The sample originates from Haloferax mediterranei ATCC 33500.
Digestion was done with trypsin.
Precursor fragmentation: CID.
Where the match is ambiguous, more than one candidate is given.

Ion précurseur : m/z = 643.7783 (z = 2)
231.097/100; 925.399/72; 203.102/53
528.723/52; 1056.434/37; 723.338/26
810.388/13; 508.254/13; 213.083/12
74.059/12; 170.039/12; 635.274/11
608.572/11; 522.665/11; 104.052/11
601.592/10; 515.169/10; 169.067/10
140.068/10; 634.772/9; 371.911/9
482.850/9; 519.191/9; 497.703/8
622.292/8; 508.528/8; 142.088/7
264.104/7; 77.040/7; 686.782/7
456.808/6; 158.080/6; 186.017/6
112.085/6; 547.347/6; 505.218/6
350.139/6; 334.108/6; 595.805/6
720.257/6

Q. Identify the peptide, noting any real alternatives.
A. TEMN[Deamidated]STNDAFR - 0.90

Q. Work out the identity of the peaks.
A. y4 at 508.254 | y5 +N at 622.292 | y6 +T at 723.338 | y8 +N[Deamidated]S at 925.399 | y9 +M at 1056.434 | y9²⁺ at 528.723 | b2 +TE at 231.097 | b2-H2O at 213.083 | a2 at 203.102 | MN[Deamidated]S internal at 334.108 | Imm-T at 74.059 | Imm-M at 104.052